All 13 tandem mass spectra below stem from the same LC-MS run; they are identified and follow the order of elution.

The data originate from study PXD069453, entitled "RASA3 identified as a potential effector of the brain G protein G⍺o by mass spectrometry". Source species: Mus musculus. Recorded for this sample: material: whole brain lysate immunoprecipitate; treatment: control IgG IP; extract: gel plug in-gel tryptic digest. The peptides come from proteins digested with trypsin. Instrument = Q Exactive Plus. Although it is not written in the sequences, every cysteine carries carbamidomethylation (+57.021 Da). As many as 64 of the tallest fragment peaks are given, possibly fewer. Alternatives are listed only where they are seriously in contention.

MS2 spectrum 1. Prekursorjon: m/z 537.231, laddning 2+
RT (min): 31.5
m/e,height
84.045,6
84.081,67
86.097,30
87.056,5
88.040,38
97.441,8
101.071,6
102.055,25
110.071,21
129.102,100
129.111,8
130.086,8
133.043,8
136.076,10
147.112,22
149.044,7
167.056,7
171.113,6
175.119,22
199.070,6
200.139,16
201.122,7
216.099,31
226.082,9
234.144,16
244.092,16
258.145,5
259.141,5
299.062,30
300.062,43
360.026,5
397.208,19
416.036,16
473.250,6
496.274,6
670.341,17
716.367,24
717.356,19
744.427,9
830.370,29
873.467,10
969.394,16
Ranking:
  NECSSVYSK: 99%
Elemental formula: C43H68N12O18S
Protein: Dystonin (Dst, Q91ZU6)
Location: 478-486
Order taken from the database: N1-E2
Fragment matches:
147.112 y1
234.144 y2
397.208 y3
496.274 y4
670.341 y6
830.370 y7
244.092 b2
129.102 y1-H2O
130.086 y1-NH3
226.082 b2-H2O
87.056 a1
216.099 a2
84.045 E-H2O immonium
84.081 K-NH3 immonium
102.055 E immonium
133.043 C(cam) immonium
136.076 Y immonium

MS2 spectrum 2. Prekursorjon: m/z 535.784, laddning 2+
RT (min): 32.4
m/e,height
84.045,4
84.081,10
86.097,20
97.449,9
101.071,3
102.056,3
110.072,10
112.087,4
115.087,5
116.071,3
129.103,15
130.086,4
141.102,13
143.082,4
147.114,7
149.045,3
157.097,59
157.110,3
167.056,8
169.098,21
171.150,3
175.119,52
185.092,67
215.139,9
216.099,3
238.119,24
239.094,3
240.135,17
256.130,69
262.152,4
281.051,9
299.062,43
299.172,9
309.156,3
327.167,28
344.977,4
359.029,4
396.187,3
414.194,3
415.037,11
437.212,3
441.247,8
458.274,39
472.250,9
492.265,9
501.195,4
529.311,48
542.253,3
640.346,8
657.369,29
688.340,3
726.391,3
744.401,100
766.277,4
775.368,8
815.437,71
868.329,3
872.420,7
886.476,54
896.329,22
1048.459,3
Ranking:
  SPAASQAPVSR: 99%
Elemental formula: C44H75N15O16
Protein: Phosphodiesterase (Pde4b, B1AWC9)
Location: 197-207
Order taken from the database: P8-V9
Fragment matches:
175.119 y1
262.152 y2
458.274 y4
529.311 y5
657.369 y6
744.401 y7
815.437 y8
886.476 y9
492.265 y10²⁺
185.092 b2
256.130 b3
327.167 b4
414.194 b5
542.253 b6
157.110 y1-H2O
441.247 y4-NH3
640.346 y6-NH3
726.391 y7-H2O
238.119 b3-H2O
309.156 b4-H2O
396.187 b5-H2O
157.097 a2
299.172 a4
115.087 internal-AA-CO
141.102 internal-PA-CO
143.082 internal-AA
169.098 internal-PA
216.099 internal-SQ
240.135 internal-PAA
84.045 Q-NH3 immonium
101.071 Q immonium
112.087 R-NH3 immonium

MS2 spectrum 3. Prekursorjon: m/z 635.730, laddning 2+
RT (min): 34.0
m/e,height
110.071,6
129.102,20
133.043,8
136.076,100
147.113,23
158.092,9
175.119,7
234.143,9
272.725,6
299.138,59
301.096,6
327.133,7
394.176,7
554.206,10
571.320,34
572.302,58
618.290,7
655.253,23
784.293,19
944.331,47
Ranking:
  YYCETCCSK: 99%
Elemental formula: C51H75N13O19S3
Protein: Ubiquitin carboxyl-terminal hydrolase 46 (Usp46, P62069)
Location: 227-235
Order taken from the database: none
Fragment matches:
147.113 y1
234.143 y2
394.176 y3
554.206 y4
655.253 y5
784.293 y6
944.331 y7
327.133 b2
129.102 y1-H2O
299.138 a2
133.043 C(cam) immonium
136.076 Y immonium

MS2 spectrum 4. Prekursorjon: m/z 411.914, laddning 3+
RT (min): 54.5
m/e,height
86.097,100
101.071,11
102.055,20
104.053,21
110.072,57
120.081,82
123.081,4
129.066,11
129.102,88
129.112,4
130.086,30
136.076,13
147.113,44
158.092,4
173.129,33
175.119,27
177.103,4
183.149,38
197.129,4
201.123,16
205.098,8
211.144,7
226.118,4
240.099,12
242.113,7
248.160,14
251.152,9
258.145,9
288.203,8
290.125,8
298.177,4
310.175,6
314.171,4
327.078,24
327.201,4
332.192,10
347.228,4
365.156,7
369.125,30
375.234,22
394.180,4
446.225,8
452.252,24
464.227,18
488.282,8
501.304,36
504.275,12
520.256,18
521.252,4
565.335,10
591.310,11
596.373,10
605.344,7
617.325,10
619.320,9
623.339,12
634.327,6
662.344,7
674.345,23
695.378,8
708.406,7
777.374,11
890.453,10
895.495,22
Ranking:
  KPISLGHPGSLK: 98%
Elemental formula: C56H96N16O15
Protein: Neuron navigator 1 (Nav1, Q8CH77)
Location: 522-533
Order taken from the database: K1-I3, S4-L5, P8-G9, S10-L11
Fragment matches:
147.113 y1
347.228 y3
501.304 y5
251.152 y5²⁺
695.378 y7
895.495 y9
596.373 b6
129.102 y1-H2O
130.086 y1-NH3
242.113 internal-PGS
258.145 internal-SLG
298.177 internal-PIS
86.097 L/I immonium
110.072 H immonium

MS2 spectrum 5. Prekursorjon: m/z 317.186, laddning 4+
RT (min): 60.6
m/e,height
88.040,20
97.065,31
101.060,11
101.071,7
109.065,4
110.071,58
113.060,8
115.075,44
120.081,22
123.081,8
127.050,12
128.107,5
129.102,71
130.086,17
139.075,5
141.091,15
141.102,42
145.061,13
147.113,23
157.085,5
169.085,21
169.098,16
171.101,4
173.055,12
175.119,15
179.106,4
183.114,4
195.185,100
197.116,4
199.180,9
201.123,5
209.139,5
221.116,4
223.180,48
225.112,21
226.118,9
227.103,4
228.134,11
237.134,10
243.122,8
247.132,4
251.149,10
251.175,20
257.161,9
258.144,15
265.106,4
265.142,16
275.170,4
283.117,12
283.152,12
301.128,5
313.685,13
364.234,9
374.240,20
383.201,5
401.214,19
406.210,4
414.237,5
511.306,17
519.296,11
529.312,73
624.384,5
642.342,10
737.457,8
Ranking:
  LDGDKLIHVQK: 99%
Elemental formula: C56H96N16O17
Protein: Fatty acid-binding protein, brain (Fabp7, P51880)
Location: 87-97
Order taken from the database: L1-K5
Fragment matches:
147.113 y1
275.170 y2
374.240 y3
511.306 y4
171.101 y4³⁺
624.384 y5
737.457 y6
642.342 b6
129.102 y1-H2O
130.086 y1-NH3
257.161 y2-H2O
201.123 a2
258.144 a3
88.040 D immonium
101.071 Q immonium
110.071 H immonium

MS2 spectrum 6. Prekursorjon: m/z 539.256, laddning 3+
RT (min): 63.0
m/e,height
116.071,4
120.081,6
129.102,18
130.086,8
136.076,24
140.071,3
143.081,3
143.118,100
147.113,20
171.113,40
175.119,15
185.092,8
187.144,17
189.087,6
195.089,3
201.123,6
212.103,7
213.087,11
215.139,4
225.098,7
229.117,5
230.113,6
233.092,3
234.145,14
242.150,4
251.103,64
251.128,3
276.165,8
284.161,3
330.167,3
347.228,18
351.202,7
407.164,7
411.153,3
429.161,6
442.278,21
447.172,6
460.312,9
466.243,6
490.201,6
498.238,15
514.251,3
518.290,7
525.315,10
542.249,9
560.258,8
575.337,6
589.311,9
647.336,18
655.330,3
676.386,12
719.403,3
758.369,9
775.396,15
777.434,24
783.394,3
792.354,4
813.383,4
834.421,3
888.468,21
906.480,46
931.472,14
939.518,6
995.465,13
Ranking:
  DYQTLPDGHM[Oxidation]PAVR: 90%
Elemental formula: C69H106N20O23S
Protein: Actin-binding LIM protein 1 (Ablim1, Q8K4G5)
Location: 770-783
Order taken from the database: D1-Q3, T4-L5, P6-D7, G8-H9, P11-V13
Fragment matches:
175.119 y1
442.278 y4
589.311 y5
783.394 y7
995.465 y9
498.238 y9²⁺
407.164 b3
525.315 y5-CH4SO
834.421 y8-CH4SO
931.472 y9-CH4SO
466.243 y9-CH4SO²⁺
490.201 b4-H2O
251.103 a2
136.076 Y immonium
Likely also present: AVETTDIISK, charge 2, m/z 538.80; its peaks: y1 147.113, b2 171.113, y2 234.145, y3 347.228, y4 460.312, y5 575.337, y6 676.386, y7 777.434, y8 906.480

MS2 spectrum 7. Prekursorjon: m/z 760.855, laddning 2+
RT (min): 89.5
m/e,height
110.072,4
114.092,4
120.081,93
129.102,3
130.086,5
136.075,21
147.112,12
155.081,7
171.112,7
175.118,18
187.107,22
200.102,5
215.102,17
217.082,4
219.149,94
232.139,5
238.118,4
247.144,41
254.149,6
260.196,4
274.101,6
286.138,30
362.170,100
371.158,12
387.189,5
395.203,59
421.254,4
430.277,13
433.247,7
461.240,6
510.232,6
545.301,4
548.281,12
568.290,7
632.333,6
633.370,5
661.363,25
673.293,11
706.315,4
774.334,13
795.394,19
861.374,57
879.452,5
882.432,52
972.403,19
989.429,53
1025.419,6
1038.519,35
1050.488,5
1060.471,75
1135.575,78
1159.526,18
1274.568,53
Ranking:
  FVDVAQSTYDYGR: 99%
Elemental formula: C68H97N17O23
Protein: SEC14 domain and spectrin repeat-containing protein 1 (Sestd1, Q80UK0)
Location: 544-556
Order taken from the database: F1-V2
Fragment matches:
175.118 y1
232.139 y2
395.203 y3
510.232 y4
673.293 y5
774.334 y6
861.374 y7
989.429 y8
1060.471 y9
1159.526 y10
1274.568 y11
247.144 b2
362.170 b3
461.240 b4
972.403 y8-NH3
219.149 a2
433.247 a4
171.112 internal-VA
187.107 internal-VD-CO
200.102 internal-AQ
215.102 internal-VD
286.138 internal-DVA
120.081 F immonium
136.075 Y immonium

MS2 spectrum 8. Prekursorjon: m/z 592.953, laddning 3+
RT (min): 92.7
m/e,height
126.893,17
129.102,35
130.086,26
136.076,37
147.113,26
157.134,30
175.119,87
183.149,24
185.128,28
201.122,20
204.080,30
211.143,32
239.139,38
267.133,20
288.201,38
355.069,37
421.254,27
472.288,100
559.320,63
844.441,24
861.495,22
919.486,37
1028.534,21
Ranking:
  ALSTDCTPSGDLSPLSR: 90%
Elemental formula: C72H121N21O29S
Protein: Arf-GAP with GTPase, ANK repeat and PH domain-containing protein 2 (Agap2, Q3UHD9)
Location: 800-816
Order taken from the database: A1-L2, S3-T7, P8-S9, G10-L12, P14-S16
Fragment matches:
175.119 y1
472.288 y4
559.320 y5
844.441 y8
1028.534 y10
185.128 b2
157.134 a2
183.149 internal-PL-CO
201.122 internal-LS
211.143 internal-PL

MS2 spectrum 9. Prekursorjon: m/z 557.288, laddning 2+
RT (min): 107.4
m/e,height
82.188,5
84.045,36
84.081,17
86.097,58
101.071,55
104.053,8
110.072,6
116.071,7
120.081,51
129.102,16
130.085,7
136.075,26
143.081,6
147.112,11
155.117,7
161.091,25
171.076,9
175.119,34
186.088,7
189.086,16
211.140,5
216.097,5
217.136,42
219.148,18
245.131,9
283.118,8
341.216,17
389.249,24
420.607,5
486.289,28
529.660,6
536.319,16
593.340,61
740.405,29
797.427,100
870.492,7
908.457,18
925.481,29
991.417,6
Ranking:
  TSQGFGFTLR: 99%
Elemental formula: C50H76N14O15
Protein: Rho GTPase-activating protein 21 (Arhgap21, Q6DFV3)
Location: 62-71
Order taken from the database: T1-S2, T8-L9
Fragment matches:
175.119 y1
389.249 y3
536.319 y4
593.340 y5
740.405 y6
797.427 y7
925.481 y8
189.086 b2
908.457 y8-NH3
171.076 b2-H2O
161.091 a2
186.088 internal-QG
216.097 internal-SQ
84.045 Q-NH3 immonium
86.097 L/I immonium
101.071 Q immonium
120.081 F immonium

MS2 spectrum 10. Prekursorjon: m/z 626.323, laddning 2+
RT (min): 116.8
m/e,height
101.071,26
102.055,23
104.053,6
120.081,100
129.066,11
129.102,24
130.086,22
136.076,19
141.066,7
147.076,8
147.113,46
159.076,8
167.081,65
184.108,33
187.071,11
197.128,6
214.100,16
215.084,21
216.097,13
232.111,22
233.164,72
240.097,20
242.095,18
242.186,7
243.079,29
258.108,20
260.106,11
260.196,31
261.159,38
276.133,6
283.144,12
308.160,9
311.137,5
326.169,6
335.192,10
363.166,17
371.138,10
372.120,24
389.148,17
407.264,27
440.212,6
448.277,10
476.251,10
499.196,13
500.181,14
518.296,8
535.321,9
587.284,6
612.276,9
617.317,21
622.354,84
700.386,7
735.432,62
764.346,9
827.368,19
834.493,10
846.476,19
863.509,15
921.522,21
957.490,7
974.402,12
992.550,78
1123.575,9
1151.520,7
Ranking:
  QMEQISQFLK: 99%
Elemental formula: C55H90N14O17S
Protein: Transgelin-3 (Tagln3, Q9R1Q8)
Location: 89-98
Order taken from the database: none
Fragment matches:
147.113 y1
260.196 y2
407.264 y3
535.321 y4
622.354 y5
735.432 y6
863.509 y7
992.550 y8
1123.575 y9
260.106 b2
389.148 b3
129.102 y1-H2O
130.086 y1-NH3
242.186 y2-H2O
518.296 y4-NH3
846.476 y7-NH3
242.095 b2-H2O
243.079 b2-NH3
371.138 b3-H2O
372.120 b3-NH3
499.196 b4-H2O
500.181 b4-NH3
612.276 b5-H2O
827.368 b7-H2O
101.071 a1
232.111 a2
617.317 precursor-H2O²⁺
216.097 internal-SQ
233.164 internal-FL-CO
240.097 internal-EQ-H2O
258.108 internal-EQ
261.159 internal-FL
276.133 internal-QF
363.166 internal-SQF
476.251 internal-ISQF
102.055 E immonium
104.053 M immonium
120.081 F immonium

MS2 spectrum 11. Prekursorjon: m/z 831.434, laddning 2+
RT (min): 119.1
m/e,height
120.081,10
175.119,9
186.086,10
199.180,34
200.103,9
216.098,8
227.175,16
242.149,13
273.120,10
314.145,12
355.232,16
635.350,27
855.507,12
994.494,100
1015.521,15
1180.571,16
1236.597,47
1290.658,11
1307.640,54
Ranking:
  ILQAGGQPFDYSPIR: 90%
Elemental formula: C76H116N20O22
Order taken from the database: G5-Q7, P8-D10, Y11-I14
Fragment matches:
175.119 y1
635.350 y5
994.494 y8
1236.597 y11
1307.640 y12
227.175 b2
355.232 b3
199.180 a2
186.086 internal-GQ
200.103 internal-QA
242.149 internal-LQ
314.145 internal-QAGG
120.081 F immonium

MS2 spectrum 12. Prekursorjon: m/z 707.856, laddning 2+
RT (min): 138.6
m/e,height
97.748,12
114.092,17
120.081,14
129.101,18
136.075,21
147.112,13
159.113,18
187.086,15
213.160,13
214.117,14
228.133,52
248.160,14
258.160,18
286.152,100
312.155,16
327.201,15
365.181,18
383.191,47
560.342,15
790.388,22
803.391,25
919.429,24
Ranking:
  [Gln->pyro-Glu]-QISALEDDLAQTK: 99%
Elemental formula: C60H99N15O24
Protein: Nuclear distribution protein nudE homolog 1 (Nde1, Q9CZA6)
Location: 92-104
Order taken from the database: Q1-S3, L9-Q11
Fragment matches:
147.112 y1
248.160 y2
560.342 y5
790.388 y7
919.429 y8
312.155 b3
383.191 b4
129.101 y1-H2O
365.181 b4-H2O

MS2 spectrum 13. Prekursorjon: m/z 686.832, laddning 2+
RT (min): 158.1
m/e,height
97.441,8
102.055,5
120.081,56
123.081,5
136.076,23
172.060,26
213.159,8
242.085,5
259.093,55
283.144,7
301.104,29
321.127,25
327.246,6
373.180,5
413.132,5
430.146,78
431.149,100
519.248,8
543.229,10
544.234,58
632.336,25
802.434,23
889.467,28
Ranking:
  [Acetyl]-MFYSGLLTEGGR: 90%
Elemental formula: C61H93N15O19S
Protein: Nuclear receptor-interacting protein 3 (Nrip3, Q9JJR9)
Location: 1-12
Order taken from the database: M1-F2, G5-L6, T8-R12
Fragment matches:
519.248 y5
632.336 y6
802.434 y8
889.467 y9
321.127 b2
102.055 E immonium
120.081 F immonium
136.076 Y immonium